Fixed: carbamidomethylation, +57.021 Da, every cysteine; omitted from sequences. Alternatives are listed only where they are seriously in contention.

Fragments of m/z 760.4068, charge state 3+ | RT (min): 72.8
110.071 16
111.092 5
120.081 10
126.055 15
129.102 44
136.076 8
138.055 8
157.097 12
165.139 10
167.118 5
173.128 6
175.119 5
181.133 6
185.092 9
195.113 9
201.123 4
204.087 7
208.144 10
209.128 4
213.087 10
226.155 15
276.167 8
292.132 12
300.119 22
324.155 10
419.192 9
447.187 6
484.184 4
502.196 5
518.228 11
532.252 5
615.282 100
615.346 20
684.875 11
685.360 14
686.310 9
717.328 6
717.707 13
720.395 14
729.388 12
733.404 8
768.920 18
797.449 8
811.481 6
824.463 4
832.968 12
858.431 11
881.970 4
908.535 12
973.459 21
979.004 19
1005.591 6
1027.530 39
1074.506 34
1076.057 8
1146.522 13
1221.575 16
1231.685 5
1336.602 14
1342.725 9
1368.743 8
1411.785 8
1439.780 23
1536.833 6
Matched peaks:
- y2+ +CL, 292.13
- y4+ +PE, 518.23
- y5+ +P, 615.28
- y10+, 1146.52
- y17++, 979.00
- y18++ +P, 1027.53
- y18+++, 685.36
- y19++ +P, 1076.06
- y19+++, 717.71
- b2+ +KP, 226.16
- b14++, 797.45
- b15++ +A, 832.97
- b2-H2O+, 208.14
- b2-NH3+, 209.13
- int(PPE), 324.16
- int(PPEC), 484.18
- int(PPEHA), 532.25
- imm H, 110.07
- imm Y, 136.08
Hits:
#1 KPPPVYRPVVPPEHAPPECL: 0.90
PTMs: only the fixed ones | Theoretical neutral mass: 2278.1932 Da | Explained intensity: 39% | Backbone bonds with an ion: 8 of 19 | Source protein: Retinal guanylyl cyclase 2 (GUCY2F, O02740) | Neutral mass: 2278.199 Da | Cleavage: one end was not made by the enzyme | Order taken from the database: P4-V10, P11-H14, P17-E18, C19-L20

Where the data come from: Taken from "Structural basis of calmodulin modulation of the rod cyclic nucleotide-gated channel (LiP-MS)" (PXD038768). The sample was taken from Bos taurus. The sample: material: rod outer segment membranes. Digestion: trypsin. Fragmentation was carried out by HCD, with Orbitrap Exploris 480 as the instrument.